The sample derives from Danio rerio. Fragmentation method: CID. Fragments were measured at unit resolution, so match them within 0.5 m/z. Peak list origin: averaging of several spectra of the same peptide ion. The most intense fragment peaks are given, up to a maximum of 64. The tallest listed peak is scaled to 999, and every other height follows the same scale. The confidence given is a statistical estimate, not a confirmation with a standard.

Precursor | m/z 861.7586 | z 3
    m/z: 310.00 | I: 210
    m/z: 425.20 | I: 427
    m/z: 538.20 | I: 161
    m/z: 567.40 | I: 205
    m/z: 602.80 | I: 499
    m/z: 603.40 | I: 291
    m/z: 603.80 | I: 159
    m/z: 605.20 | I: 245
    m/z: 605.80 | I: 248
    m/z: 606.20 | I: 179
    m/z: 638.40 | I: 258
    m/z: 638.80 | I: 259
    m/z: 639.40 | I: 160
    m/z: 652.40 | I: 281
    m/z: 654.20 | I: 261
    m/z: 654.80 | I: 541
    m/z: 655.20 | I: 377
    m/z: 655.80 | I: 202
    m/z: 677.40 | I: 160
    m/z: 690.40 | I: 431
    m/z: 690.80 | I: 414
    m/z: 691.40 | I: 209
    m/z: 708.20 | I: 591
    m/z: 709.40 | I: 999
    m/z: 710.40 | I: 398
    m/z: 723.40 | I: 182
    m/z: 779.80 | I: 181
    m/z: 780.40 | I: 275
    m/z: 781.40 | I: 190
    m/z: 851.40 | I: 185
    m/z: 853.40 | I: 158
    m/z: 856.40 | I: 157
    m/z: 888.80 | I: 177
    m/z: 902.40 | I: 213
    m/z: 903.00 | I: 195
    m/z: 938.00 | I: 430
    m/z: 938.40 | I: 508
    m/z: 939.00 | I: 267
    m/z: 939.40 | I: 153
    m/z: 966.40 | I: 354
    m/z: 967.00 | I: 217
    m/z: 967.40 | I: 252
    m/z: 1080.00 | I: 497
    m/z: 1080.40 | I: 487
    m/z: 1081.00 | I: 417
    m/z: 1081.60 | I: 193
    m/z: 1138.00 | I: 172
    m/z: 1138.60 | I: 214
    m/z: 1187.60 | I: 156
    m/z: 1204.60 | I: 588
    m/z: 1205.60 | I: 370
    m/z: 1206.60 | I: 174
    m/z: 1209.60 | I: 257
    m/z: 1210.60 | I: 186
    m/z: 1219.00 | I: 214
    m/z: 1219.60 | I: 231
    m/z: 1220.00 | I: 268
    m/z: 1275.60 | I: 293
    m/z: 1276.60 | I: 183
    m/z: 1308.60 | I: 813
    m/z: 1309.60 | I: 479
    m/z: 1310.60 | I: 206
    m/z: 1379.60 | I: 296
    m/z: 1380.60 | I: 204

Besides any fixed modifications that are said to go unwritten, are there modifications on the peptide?
Negative.

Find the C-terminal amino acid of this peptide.
Lysine, written K.

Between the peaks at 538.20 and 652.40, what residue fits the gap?
The spacing comes out at 114.20. That corresponds to asparagine (N), residue mass 114.04.

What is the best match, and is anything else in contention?
FTAEEVDQAFAVAPIDVAGNIDYK - 99%

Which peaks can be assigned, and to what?
709.40 y6; 1308.60 b12; 1204.60 y11; 654.80 b12(2+); 938.40 b18(2+); 602.80 y11(2+); 1080.00 b21(2+); 1309.60 b12 iso1; 690.40 b13(2+); 425.20 y3; 710.40 y6 iso1; 1205.60 y11 iso1; 966.40 b19(2+); 1379.60 b13; 1275.60 y12; 652.40 y5; 780.40 y7; 638.80 y12(2+); 1209.60 b11 or y23-H2O(2+); 1219.00 b23(2+) or y23(2+); 1138.60 b10; 902.40 b8-H2O or b17(2+); 1380.60 b13 iso1; 1276.60 y12 iso1; 723.40 y14(2+); 1138.00 b22(2+); 538.20 y4; 677.40 b6; 853.40 b16(2+); 1187.60 y11-NH3

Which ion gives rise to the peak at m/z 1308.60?
mz=1308.60; ion=b12; description=the first 12 residues (FTAEEVDQAFAV), charge 1+

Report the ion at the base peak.
That peak, m/z 709.40, is y6: the last 6 residues (GNIDYK), charge 1+.